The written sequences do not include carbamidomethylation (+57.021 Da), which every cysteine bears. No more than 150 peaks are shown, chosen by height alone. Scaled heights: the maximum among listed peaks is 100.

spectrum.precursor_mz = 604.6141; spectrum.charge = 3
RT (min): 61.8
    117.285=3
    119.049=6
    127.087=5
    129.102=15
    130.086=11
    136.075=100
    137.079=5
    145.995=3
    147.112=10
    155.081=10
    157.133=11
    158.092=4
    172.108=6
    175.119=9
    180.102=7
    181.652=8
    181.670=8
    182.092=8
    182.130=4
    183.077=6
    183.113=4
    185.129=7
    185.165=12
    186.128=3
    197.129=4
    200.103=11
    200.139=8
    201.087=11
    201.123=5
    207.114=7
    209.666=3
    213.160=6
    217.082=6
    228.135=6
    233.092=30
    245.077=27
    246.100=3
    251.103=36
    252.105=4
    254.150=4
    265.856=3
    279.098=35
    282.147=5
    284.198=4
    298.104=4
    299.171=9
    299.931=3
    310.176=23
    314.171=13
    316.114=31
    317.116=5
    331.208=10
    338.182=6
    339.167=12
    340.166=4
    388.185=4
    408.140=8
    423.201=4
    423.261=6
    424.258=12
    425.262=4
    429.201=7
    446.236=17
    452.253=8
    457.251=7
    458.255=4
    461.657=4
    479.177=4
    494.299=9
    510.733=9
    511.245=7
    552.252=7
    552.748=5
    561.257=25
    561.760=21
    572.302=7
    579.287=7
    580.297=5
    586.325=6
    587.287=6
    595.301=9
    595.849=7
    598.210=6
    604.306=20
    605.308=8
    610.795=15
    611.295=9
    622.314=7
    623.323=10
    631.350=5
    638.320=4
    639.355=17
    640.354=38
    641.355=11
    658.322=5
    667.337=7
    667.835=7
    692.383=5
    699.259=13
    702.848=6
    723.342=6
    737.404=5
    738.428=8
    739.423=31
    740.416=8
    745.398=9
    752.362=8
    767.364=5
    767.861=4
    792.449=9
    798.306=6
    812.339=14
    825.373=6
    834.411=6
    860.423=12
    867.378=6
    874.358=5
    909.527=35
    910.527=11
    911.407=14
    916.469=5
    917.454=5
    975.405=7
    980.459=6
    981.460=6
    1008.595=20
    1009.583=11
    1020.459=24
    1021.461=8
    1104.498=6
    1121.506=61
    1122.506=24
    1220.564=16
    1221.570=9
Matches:
  YDEALVTCDNHAIYK - 99%
Mods: only the fixed ones | Theoretical neutral mass: 1810.8196 Da | Mass error: +0.5 ppm | Intensity explained: 43% | Bonds covered: 13 of 14 | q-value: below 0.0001 | Precursor neutral mass: 1810.820 Da | Residues whose order the peaks leave open: Y1-D2
What each peak is: y1-H2O+ = 129.10; y1-NH3+ = 130.09; imm(Y) = 136.08; imm(Y) isotope = 137.08; y1+ = 147.11; a2+ = 251.10; a2+ isotope = 252.11; b2+ = 279.10; int ALV = 284.20; int DEA-H2O = 298.10; y2+ = 310.18; int EAL = 314.17; int DEA = 316.11; int DEA isotope = 317.12; b3+ = 408.14; y3+ = 423.26; int DEAL = 429.20; b4+ = 479.18; y4+ = 494.30; y8++ = 510.73; y9-H2O++ = 552.25; y9++ = 561.26; y9++ isotope = 561.76; y10++ = 610.80; y10++ isotope = 611.30; y5+ = 631.35; y11-H2O++ = 658.32; y11++ = 667.34; y11++ isotope = 667.84; y12++ = 702.85; y6+ = 745.40; y13++ = 767.36; y13++ isotope = 767.86; y7+ = 860.42; y8+ = 1020.46; y8+ isotope = 1021.46; y9+ = 1121.51; y9+ isotope = 1122.51; y10+ = 1220.56; y10+ isotope = 1221.57
Apparently also in the isolation window: QAVGIVPPNGVR (2+, m/z 603.85): y1+ = 175.12; b2+ = 200.10; b3+ = 299.17; y3+ = 331.21; y6+ = 639.36; y7+ = 738.43

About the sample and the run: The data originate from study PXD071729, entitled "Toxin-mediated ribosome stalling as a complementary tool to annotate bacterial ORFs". Sample from Mycobacterium tuberculosis H37Rv. The protease here was trypsin. Recorded on Orbitrap Eclipse.